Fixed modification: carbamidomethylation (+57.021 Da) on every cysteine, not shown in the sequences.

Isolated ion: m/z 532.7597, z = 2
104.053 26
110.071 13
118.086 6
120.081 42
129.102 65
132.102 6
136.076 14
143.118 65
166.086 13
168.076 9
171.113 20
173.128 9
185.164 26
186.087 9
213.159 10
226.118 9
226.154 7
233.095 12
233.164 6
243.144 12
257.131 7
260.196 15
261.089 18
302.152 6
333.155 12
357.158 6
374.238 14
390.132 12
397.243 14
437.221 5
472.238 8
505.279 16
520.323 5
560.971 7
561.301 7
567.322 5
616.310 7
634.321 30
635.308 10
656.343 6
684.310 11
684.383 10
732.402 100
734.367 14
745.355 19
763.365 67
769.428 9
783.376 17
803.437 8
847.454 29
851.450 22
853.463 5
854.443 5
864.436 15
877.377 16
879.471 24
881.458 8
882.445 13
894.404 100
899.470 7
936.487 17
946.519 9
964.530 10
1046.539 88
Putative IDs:
  GLMEEMNKL, secure, 99%
Chemical formula: C44H77N11O15S2 | Calculated monoisotopic mass: 1063.5042 Da | Explained intensity: 35% | Cleavages seen: 7 of 8 | From protein: Ena/VASP-like protein (EVL, Q9UI08) | Observed mass: 1063.505 Da
Ion assignments: 894.404 [y7], 763.365 [y6], 143.118 [a2], 634.321 [y5], 104.053 [imm(M)], 171.113 [b2], 745.355 [y6-H2O], 877.377 [y7-NH3], 505.279 [y4], 260.196 [y2], 374.238 [y3], 390.132 [internal MEE], 616.310 [y5-H2O], 132.102 [y1], 302.152 [b3]

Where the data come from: Experimental condition: organism: Homo sapiens infected with Mycobacterium bovis BCG; strain: THP-1; material: macrophage-like cells (PMA-differentiated); treatment: infection with BCG-GFP; extract: HLA class I-bound peptides (W6/32 immunoprecipitation); fraction: pooled even HPLC fractions. The peptides were analyzed without enzymatic digestion. The mass spectrometer was Orbitrap Fusion Lumos.